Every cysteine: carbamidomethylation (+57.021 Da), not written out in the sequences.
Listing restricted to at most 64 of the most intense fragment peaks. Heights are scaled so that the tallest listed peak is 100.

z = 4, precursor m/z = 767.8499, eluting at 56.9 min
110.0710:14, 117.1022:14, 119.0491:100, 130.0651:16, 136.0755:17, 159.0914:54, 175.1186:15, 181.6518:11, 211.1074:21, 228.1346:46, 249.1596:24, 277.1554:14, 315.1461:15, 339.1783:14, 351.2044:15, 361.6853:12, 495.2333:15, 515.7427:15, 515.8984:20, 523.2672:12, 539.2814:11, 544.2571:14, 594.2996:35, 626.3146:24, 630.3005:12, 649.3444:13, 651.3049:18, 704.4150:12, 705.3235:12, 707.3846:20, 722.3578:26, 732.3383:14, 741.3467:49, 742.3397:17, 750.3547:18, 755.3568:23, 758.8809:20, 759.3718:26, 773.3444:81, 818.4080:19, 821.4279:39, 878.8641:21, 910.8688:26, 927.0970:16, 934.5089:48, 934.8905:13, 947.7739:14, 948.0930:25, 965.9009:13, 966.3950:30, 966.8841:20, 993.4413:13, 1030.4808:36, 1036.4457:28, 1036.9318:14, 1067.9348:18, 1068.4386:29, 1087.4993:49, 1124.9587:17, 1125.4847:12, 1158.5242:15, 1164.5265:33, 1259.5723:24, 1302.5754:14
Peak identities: H immonium 110.07, W immonium 159.09, b2-NH3 211.11, b2 228.13, y2-NH3 277.16, int(WQ) 315.15, y3 351.20, b7^2+ 361.69, y14^3+ 515.90, y5 539.28, b6 594.30, y6 626.31, y12^2+ 651.30, b7-NH3 705.32, b7 722.36, y14-CH4SO^2+ 741.35, y7 755.36, y14^2+ 773.34, b8 821.43, y16^2+ 910.87, b9 934.51, y17-H2O^2+ 965.90, y17-NH3^2+ 966.40, y18^2+ 1067.93, y18^2+ M+1 1068.44, y11 1164.53
Best candidate: VQATGHQVIWQCDPM[Oxidation]HGNTHESSTGFK
ID confidence: secure
Mods: oxidation on M15 | Matched intensity: 49% | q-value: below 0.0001 | Taxon: Mycobacterium tuberculosis | Measured neutral mass: 3067.370 Da | Stretches of unproven order: V1-Q2, A3-H6, W10-Q11, C12-D13, P14-M15, G17-H20, S23-T24, G25-K27

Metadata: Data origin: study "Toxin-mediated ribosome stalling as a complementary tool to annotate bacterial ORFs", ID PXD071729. The sample comes from Mycobacterium tuberculosis H37Rv. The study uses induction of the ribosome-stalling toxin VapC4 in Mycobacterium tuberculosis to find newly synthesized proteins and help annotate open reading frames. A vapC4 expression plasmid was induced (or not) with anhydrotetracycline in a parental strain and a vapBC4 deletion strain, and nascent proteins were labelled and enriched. The proteins had been digested by trypsin. The instrument in this experiment was Orbitrap Eclipse.